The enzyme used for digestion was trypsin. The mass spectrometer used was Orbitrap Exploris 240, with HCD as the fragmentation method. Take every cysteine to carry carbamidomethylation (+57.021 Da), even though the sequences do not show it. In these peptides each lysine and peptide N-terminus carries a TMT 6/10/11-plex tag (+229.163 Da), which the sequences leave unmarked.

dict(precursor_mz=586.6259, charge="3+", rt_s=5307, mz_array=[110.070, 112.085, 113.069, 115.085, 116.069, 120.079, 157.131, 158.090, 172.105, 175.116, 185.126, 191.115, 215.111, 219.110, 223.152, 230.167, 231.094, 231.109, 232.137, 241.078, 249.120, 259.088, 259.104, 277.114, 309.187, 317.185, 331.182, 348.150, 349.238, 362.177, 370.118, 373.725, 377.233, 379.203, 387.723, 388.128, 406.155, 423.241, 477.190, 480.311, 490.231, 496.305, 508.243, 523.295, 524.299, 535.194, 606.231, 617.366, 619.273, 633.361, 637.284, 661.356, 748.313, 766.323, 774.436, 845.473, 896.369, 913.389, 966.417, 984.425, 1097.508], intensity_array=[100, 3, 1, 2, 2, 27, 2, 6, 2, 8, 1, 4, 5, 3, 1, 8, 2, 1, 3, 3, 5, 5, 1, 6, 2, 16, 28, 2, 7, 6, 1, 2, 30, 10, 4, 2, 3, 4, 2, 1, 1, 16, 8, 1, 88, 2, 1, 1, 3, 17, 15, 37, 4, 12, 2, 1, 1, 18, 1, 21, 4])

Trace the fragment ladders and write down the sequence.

Precursor neutral mass is 1756.856 Da (m/z 586.6259, charge state 3+).

y ladder as read from the C-terminus, with water plus a proton (19.018) as the base:
y1 175.116: +156.098 = R
y2 232.137: +57.021 = G
y3 379.203: +147.066 = F
y4 508.243: +129.040 = E
y5 637.284: +129.041 = E
y6 766.323: +129.039 = E
y7 913.389: +147.066 = F
y8 984.425: +71.036 = A
y9 1097.508: +113.083 = L/I
From: last y ion; to: whole peptide (MH+); difference: 660.36 = a gap, not read here

Reading from the N-terminal end, the b series starts at a proton (1.007):
b1 377.233: +376.226 = F with the terminal +229.16
b2 524.299: +147.066 = F
b3 661.356: +137.057 = H
b4 774.436: +113.080 = L/I
b5 845.473: +71.037 = A

We match the spectrum to FFHLAFEEEFGR, calculated mass 1756.878 Da. The ladders do not distinguish L from I.

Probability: 99%
Peaks accounted for:
immonium H: 110.070
immonium R-NH3: 112.085
immonium F: 120.079
internal LA-CO: 157.131
y1-NH3: 158.090
y1: 175.116
internal LA: 185.126
internal AF-CO: 191.115
y2-NH3: 215.111
internal AF: 219.110
whole tag: 230.167
internal EE-CO: 231.094
y2: 232.137
internal EE-H2O: 241.078
internal FE-CO: 249.120
internal EE: 259.088
internal FE-H2O: 259.104
internal FE: 277.114
b3++: 331.182
internal AFE: 348.150
a1: 349.238
y3-NH3: 362.177
internal EEE-H2O: 370.118
b1: 377.233
y3: 379.203
b4++: 387.723
internal EEE: 388.128
internal FEE: 406.155
b5++: 423.241
internal AFEE: 477.190
y4-H2O: 490.231
a2: 496.305
y4: 508.243
b2: 524.299
internal FEEE: 535.194
y5-H2O: 619.273
a3: 633.361
y5: 637.284
b3: 661.356
y6-H2O: 748.313
y6: 766.323
b4: 774.436
b5: 845.473
y7-NH3: 896.369
y7: 913.389
y8-H2O: 966.417
y8: 984.425
y9: 1097.508